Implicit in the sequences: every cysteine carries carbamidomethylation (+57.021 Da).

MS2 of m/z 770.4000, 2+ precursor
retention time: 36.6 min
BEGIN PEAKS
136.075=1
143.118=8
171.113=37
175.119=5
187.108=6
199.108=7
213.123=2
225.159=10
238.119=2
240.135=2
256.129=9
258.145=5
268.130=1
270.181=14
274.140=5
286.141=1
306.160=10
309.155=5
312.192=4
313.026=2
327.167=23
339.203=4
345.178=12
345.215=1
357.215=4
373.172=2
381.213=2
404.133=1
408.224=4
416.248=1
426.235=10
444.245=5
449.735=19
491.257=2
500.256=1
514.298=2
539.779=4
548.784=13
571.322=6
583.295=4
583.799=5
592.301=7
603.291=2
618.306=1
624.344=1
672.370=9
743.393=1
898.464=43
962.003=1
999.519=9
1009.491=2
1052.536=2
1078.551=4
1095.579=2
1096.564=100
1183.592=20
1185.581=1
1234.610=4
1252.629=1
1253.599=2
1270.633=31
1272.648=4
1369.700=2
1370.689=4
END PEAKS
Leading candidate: VAVSSPTPETGPLQ(+0.98)R
Certainty: 90%
Runners-up: n/a
Formula: C66H110N18O24 | Theoretical neutral mass: 1538.7940 Da | Error: -5.6 ppm | Share of listed intensity explained: 83% | Protein's organism: Homo sapiens | Order taken from the database: V1-A2, P8-E9, P12-Q14
Peak identities:
BEGIN PEAKS
136.075=1 = ?
143.118=8 = a2
171.113=37 = b2
175.119=5 = y1
187.108=6 = VS internal
199.108=7 = PT internal
213.123=2 = ?
225.159=10 = ?
238.119=2 = TGP-H2O internal
240.135=2 = AVS-H2O internal
256.129=9 = TGP internal
258.145=5 = AVS internal
268.130=1 = SPT-H2O internal
270.181=14 = b3
274.140=5 = VSS internal
286.141=1 = SPT internal
306.160=10 = ?
309.155=5 = ?
312.192=4 = ?
313.026=2 = ?
327.167=23 = ?
339.203=4 = b4-H2O
345.178=12 = AVSS internal
345.215=1 = ?
357.215=4 = b4
373.172=2 = SSPT internal
381.213=2 = ?
404.133=1 = ?
408.224=4 = ?
416.248=1 = a5
426.235=10 = b5-H2O
444.245=5 = b5
449.735=19 = y8²⁺
491.257=2 = y9-H2O²⁺
500.256=1 = y9²⁺
514.298=2 = y4
539.779=4 = y10-H2O²⁺
548.784=13 = y10²⁺
571.322=6 = y5
583.295=4 = y11-H2O²⁺
583.799=5 = y11-H2O²⁺+i
592.301=7 = y11²⁺
603.291=2 = ?
618.306=1 = ?
624.344=1 = b7-H2O
672.370=9 = y6
743.393=1 = ?
898.464=43 = y8
962.003=1 = ?
999.519=9 = y9
1009.491=2 = ?
1052.536=2 = ?
1078.551=4 = y10-H2O
1095.579=2 = ?
1096.564=100 = y10
1183.592=20 = y11
1185.581=1 = ?
1234.610=4 = ?
1252.629=1 = y12-H2O
1253.599=2 = y12-NH3
1270.633=31 = y12
1272.648=4 = ?
1369.700=2 = y13
1370.689=4 = ?
END PEAKS

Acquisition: Source organism: Homo sapiens. Fragmentation type: HCD.